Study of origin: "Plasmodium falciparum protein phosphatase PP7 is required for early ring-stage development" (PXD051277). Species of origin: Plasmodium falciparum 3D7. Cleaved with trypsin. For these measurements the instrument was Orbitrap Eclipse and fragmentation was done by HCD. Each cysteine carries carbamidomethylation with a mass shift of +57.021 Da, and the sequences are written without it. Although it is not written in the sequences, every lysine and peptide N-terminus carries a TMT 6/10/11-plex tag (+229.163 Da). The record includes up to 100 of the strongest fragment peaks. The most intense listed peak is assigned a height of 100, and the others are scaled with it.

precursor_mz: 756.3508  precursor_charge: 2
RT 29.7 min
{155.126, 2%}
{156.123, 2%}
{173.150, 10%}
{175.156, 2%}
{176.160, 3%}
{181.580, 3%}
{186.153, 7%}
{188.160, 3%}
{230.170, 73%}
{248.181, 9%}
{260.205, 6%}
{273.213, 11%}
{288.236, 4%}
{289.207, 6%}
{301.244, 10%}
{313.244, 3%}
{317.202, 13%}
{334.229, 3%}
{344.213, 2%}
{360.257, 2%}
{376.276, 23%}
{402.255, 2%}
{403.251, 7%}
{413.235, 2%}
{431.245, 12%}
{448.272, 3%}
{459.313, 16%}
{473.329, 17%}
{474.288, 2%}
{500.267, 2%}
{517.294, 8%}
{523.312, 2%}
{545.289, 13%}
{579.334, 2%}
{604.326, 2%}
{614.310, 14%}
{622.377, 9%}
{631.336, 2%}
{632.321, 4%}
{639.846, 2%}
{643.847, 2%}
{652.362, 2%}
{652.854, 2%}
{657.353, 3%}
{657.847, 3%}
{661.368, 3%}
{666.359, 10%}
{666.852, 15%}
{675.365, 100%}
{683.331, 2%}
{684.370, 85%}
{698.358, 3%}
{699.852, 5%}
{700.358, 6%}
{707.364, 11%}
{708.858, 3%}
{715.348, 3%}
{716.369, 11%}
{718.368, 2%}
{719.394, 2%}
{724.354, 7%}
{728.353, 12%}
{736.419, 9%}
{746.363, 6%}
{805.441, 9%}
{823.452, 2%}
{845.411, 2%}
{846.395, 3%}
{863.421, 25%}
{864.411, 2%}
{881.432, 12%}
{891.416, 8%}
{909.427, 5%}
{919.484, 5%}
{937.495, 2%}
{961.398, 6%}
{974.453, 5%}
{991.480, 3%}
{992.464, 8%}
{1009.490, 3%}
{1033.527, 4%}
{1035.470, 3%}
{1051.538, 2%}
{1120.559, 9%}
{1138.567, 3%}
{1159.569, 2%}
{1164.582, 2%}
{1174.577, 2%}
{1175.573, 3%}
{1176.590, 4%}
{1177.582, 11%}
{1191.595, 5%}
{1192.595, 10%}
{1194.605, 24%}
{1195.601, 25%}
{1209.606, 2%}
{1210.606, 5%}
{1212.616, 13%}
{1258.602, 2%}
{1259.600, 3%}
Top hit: SNNSNY(+79.97)M(+15.99)K
Confidence in the match: 0.65
Also possible: SNNS(+79.97)NYM(+15.99)K 0.35
The doubt is over which residue is modified.
Matched peaks (first sequence): 230.170 cleaved tag; 376.276 y1; 459.313 y2-CH4SO; 614.310 b4-H2O; 317.202 b1; 545.289 b3; 431.245 b2; 728.353 b5-H2O; 707.364 precursor-H3PO4++; 517.294 a3; 724.354 precursor-CH4SO++; 403.251 a2; 746.363 b5; 289.207 a1; 632.321 b4; 718.368 a5; 523.312 y2; 604.326 a4; 413.235 b2-H2O